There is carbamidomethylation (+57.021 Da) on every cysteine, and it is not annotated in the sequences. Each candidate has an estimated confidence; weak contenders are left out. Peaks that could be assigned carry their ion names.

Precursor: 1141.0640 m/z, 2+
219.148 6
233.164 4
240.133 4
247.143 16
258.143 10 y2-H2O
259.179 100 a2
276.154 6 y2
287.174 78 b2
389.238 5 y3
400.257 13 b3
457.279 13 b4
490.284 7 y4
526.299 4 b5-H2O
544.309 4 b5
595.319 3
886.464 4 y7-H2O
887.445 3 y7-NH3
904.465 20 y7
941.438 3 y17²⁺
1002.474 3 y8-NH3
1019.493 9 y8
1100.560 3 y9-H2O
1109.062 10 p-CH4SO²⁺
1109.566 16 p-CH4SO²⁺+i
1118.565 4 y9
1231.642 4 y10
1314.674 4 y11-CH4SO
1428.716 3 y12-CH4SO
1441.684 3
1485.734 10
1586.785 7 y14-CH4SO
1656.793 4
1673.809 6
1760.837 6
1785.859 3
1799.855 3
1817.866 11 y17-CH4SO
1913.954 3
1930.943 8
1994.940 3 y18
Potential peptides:
1) (+26.02)-IFLGSSTGNM(+15.99)LVDREETLEK (0.90)
Mods: an acetaldehyde adduct on the N-terminus and oxidation on M10 | Monoisotopic mass: 2280.1308 Da | Matched intensity: 82% | Bond coverage: 11 of 19 | Protein: Dihydroorotase, multifunctional complex type (Fjoh_0553, A5FMI4) | Species: Flavobacterium johnsoniae | Neutral mass: 2280.113 Da

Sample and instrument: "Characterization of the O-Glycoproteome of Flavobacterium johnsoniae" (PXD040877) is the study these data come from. The sample originates from Flavobacterium johnsoniae UW101. Sample conditions: strain: UW101; material: soluble fraction; extract: SDS-PAGE gel bands, trypsin digest. The digest was prepared with trypsin. The instrument used was Orbitrap Fusion Lumos.